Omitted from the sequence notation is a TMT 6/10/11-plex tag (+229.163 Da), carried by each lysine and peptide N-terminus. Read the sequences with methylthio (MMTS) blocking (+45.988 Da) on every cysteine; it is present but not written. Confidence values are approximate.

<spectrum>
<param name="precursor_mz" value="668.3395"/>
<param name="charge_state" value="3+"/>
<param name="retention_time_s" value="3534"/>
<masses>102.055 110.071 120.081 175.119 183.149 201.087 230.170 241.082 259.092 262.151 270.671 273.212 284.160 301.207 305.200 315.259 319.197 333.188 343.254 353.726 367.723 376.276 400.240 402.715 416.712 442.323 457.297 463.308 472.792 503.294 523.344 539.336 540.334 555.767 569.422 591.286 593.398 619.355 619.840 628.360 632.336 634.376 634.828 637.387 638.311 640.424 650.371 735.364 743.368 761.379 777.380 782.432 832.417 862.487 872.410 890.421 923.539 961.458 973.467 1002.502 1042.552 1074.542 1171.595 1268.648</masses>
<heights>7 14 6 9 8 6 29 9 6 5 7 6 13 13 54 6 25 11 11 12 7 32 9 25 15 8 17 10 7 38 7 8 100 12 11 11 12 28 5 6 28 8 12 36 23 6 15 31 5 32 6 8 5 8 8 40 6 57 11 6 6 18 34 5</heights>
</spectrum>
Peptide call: LNT[Phospho]PPPLAEEEGLASR [99%]
PTMs: phosphorylation on T3 | Calculated mass: 2001.9975 Da | Mass error: -0.4 ppm | Intensity explained: 57% | Backbone bonds with an ion: 14 of 15 | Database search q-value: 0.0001 | Protein: Ankyrin-1 (Ank1, Q02357) | Taxon: Mus musculus | Observed mass: 2001.997 Da | Order not shown by the fragments: G12-L13
Peak identities: 175.119 [y1], 262.151 [y2], 333.188 [y3], 503.294 [y5], 632.336 [y6], 761.379 [y7], 890.421 [y8], 961.458 [y9], 1074.542 [y10], 1171.595 [y11], 1268.648 [y12], 634.828 [y12^2], 343.254 [b1], 457.297 [b2], 638.311 [b3], 735.364 [b4], 832.417 [b5], 1042.552 [b7], 743.368 [y7-H2O], 872.410 [y8-H2O], 540.334 [b3-H3PO4], 637.387 [b4-H3PO4], 315.259 [a1], 201.087 [int AE], 241.082 [int EE-H2O], 259.092 [int EE], 102.055 [imm(E)], 230.170 [cleaved tag]

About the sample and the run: Sample origin: Mus musculus. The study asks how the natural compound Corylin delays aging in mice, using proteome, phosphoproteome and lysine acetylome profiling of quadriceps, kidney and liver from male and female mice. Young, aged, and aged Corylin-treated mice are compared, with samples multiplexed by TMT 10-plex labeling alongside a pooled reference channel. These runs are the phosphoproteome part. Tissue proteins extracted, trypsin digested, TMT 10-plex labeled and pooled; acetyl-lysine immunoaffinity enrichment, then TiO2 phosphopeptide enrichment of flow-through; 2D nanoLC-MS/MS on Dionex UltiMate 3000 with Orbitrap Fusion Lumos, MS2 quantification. Conditions of this sample: strain: C57BL/6J; material: quadriceps muscle; extract: TiO2 phosphopeptide enrichment (acetyl-lysine flow-through); sex: male; mixed groups: young, aged, aged + Corylin, pooled reference. The peptides come from proteins digested with trypsin. Data were collected on Orbitrap Fusion Lumos.